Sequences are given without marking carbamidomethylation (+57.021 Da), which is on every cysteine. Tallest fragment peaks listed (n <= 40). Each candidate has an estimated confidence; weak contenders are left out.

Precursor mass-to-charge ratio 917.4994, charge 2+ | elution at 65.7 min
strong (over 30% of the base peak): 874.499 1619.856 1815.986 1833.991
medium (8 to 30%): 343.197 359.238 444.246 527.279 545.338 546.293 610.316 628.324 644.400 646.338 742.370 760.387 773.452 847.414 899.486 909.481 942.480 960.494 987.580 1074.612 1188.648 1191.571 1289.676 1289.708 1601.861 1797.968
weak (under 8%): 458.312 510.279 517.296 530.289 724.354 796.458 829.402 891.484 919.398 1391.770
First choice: TLQTTTNSITEVSVLAR [99%]
Molecular formula: C77H136N22O29; Theoretical neutral mass: 1832.9844 Da; Matched intensity: 71%; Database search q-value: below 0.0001; From protein: Hypothetical lipoprotein (Fjoh_1407, A5FK33); Protein positions: 92-108; Taxon: Flavobacterium johnsoniae; Neutral mass: 1832.984 Da; Order not fixed by the main ion series: T1-L2, L15-R17
Peaks accounted for:
- 359.238: y3
- 458.312: y4
- 545.338: y5
- 644.400: y6
- 773.452: y7
- 874.499: y8
- 987.580: y9
- 1074.612: y10
- 1188.648: y11
- 1289.708: y12
- 1619.856: y15
- 343.197: b3
- 444.246: b4
- 646.338: b6
- 760.387: b7
- 847.414: b8
- 960.494: b9
- 1289.676: b12
- 1601.861: y15-H2O
- 527.279: b5-H2O
- 628.324: b6-H2O
- 742.370: b7-H2O
- 829.402: b8-H2O
- 942.480: b9-H2O
- 1833.991: p

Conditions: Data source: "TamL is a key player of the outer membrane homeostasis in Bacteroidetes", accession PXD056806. The sample is from Flavobacterium johnsoniae. Experimental condition: medium: CYE medium. The proteins were cleaved with trypsin. Measured on timsTOF Pro.